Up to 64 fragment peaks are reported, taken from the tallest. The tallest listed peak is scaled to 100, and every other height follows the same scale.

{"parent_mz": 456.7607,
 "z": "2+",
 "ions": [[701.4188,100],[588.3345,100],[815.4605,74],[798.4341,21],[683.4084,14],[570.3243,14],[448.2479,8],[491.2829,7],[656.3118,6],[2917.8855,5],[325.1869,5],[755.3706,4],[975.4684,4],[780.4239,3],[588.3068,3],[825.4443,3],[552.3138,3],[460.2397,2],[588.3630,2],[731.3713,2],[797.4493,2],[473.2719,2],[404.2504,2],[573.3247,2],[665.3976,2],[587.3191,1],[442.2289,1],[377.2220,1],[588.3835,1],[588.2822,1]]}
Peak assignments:
325.1869  b3
404.2504  y4
442.2289  int PSLGS
448.2479  parent-NH3^2
473.2719  y5-H2O
491.2829  y5
570.3243  y6-H2O
588.3345  y6
683.4084  y7-H2O
701.4188  y7
797.4493  y8-H2O
798.4341  y8-NH3
815.4605  y8
Proposed sequence: PNLPSLGSK 99%
Modifications: none
Molecular formula: C40H69N11O13
Theoretical neutral mass: 911.5076 Da
Explained intensity: 89%
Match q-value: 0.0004
Protein's organism: Clostridioides difficile
Observed mass: 911.507 Da
Order not shown by the fragments: L6-K9

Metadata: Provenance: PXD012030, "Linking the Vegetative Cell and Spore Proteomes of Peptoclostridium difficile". This sample is of Clostridioides difficile 630 origin. The study compares the proteomes of Peptoclostridium difficile vegetative cells and spores. 15N-labelled vegetative cells are mixed with unlabelled spores for relative quantification of proteins shared or specific to each cell form. Conditions of this sample: strain: 630; method: 15N metabolic labelling; ZIC-HILIC fractionation; nanoLC FT-ICR MS/MS. The proteins had been digested by trypsin.